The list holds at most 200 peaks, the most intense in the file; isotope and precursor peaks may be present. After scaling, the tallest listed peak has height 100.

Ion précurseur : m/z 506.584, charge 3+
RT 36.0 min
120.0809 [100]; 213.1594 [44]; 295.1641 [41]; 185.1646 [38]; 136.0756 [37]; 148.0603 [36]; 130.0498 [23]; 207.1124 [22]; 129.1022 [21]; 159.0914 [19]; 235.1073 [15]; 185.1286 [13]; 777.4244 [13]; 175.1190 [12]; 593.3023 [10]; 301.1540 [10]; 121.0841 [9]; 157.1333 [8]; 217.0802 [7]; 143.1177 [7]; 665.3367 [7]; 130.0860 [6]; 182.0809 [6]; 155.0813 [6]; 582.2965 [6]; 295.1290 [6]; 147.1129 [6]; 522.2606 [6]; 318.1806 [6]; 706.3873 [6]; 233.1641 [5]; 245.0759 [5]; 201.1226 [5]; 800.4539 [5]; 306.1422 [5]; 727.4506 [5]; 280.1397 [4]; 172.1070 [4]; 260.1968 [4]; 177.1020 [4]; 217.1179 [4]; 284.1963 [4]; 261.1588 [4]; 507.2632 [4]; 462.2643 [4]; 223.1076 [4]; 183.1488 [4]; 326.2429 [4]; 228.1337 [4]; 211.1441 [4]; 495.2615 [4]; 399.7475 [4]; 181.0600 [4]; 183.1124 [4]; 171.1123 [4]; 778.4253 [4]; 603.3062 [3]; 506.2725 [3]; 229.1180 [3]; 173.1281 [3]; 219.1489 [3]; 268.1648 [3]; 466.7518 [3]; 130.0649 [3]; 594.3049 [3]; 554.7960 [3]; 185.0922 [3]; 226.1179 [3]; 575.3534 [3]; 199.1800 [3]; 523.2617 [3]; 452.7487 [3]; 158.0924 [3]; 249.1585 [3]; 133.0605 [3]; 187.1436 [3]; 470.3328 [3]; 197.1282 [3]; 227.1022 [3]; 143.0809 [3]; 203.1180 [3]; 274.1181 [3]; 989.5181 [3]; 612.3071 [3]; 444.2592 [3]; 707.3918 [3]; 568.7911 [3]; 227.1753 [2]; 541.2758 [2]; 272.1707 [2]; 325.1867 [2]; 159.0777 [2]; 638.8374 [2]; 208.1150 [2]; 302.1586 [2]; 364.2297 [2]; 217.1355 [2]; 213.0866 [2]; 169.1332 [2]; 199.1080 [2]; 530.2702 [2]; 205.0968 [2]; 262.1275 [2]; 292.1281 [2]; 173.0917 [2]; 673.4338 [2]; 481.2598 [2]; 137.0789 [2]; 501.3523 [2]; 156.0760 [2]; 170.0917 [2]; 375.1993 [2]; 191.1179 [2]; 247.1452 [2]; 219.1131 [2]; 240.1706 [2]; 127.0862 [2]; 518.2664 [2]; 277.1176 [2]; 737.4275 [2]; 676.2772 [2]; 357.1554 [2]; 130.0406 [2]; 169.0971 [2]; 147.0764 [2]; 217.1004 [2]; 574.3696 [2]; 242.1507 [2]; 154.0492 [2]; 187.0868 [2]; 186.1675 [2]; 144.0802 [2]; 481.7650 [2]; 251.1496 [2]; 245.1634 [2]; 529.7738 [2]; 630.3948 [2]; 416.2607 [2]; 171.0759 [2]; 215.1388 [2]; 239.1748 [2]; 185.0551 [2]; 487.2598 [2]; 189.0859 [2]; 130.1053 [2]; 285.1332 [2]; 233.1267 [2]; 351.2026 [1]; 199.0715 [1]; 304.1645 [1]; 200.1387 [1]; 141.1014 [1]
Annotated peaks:
  148.0603 y1
  295.1290 y2
  143.0809 b2
  280.1397 b3
  665.3367 b6
  466.7518 b9^2+
  989.5181 b10
  495.2615 b10^2+
  568.7911 b11^2+
  612.3071 b12^2+
  130.0498 y1-H2O
  277.1176 y2-H2O
  262.1275 b3-H2O
  603.3062 b12-H2O^2+
  228.1337 int GLG
  268.1648 int PGL
  274.1181 int GFS-H2O
  292.1281 int GFS
  318.1806 int LGF
  325.1867 int PGLG
  375.1993 int GLGF
  523.2617 int HKQE
  120.0809 imm. F
  121.0841 imm. F isotope
Best candidate: AAHKQEPGLGFSFE
Conf.: confident
PTMs: none; Source protein: Medium-chain specific acyl-CoA dehydrogenase, mitochondrial (Acadm, P45952); Residues: 27-40; Organism: Mus musculus; Specificity: one end was not made by the enzyme; Order not fixed by the main ion series: K4-E6, P7-L9

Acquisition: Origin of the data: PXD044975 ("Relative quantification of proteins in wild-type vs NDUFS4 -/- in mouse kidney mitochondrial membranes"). Sample origin: Mus musculus. Sample details: material: kidney mitochondrial membranes; genotype: wild type; health: healthy; time: age 4-5 weeks. Proteolysis was carried out with trypsin. Run on Q Exactive HF, fragmented with HCD.